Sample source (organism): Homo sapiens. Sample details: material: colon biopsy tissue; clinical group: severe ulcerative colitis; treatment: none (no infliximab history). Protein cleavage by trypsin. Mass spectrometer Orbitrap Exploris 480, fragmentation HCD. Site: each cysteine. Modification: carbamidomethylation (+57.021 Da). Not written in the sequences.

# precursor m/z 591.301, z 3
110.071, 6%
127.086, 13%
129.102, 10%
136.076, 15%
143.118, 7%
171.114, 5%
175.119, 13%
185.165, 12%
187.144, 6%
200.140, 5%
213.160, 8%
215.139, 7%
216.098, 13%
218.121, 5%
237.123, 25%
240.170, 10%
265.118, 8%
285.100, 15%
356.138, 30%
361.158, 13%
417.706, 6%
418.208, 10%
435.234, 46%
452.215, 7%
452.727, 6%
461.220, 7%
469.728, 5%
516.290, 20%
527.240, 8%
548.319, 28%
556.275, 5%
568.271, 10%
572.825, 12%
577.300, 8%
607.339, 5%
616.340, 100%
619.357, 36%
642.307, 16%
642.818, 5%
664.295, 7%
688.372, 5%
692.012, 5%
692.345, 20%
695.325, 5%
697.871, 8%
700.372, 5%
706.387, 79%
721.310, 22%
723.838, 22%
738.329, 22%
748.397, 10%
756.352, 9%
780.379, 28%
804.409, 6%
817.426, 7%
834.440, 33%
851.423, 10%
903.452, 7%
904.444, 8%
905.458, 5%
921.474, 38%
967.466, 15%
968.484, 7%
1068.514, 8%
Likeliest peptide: M[+15.9949]HAPGK[+43.0058]GLSQSALPYR, 80%; alternatively MH[+15.9949]APGK[+43.0058]GLSQSALPYR, 5%
The doubt is over which residue is modified.
Source protein: Small ribosomal subunit protein uS15 (RPS13, P62277); Protein positions: 4-19; Taxon: Homo sapiens; Observed mass: 1770.881 Da
Marked peaks (best match):
mz,ion
175.119,y1
435.234,y3
218.121,y3++
548.319,y4
619.357,y5
706.387,y6
834.440,y7
921.474,y8
285.100,b2
356.138,b3
738.329,b7
851.423,b8
469.728,b9++
418.208,y3-NH3
688.372,y6-H2O
817.426,y7-NH3
903.452,y8-H2O
904.444,y8-NH3
452.727,y8-NH3++
700.372,y13-NH3++
804.409,y15-NH3++
664.295,b6-NH3
721.310,b7-NH3
361.158,b7-NH3++
417.706,b8-NH3++
461.220,b9-NH3++
568.271,b11-H2O++
143.118,int. GL-CO
171.114,int. GL
216.098,int. SQ
110.071,immonium H
136.076,immonium Y